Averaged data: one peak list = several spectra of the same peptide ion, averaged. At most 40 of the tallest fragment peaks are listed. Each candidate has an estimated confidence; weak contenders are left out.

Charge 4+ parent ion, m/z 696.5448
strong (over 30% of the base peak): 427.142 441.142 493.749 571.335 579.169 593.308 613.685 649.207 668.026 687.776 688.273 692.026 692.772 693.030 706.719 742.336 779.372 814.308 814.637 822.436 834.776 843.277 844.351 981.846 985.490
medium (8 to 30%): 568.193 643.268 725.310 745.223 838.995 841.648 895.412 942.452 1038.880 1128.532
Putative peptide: DHSC[Carbamidomethyl]EDHNC[Carbamidomethyl]AADWSLYNHIDVPK, almost certain, 99%
PTMs: carbamidomethylation on C4 and carbamidomethylation on C9 | Formula: C117H167N35O41S2 | Residues the ladder does not order: D1-H2, S3-H7, N8-A10, N17-H18, I19-D20, V21-K23
Assignments: 441.142 b7++ | 571.335 y5+ | 593.308 y10++ | 613.685 b10++ | 649.207 b11++ | 692.026 p-H2O++++ | 706.719 b12++ | 779.372 y13++ | 814.308 b20+++ | 814.637 b20+++ isotope | 822.436 y7+ | 834.776 b14-NH3++ | 843.277 b14++ | 844.351 y21+++ | 985.490 y8+

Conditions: Species: Zea mays. Method used for fragmentation: CID.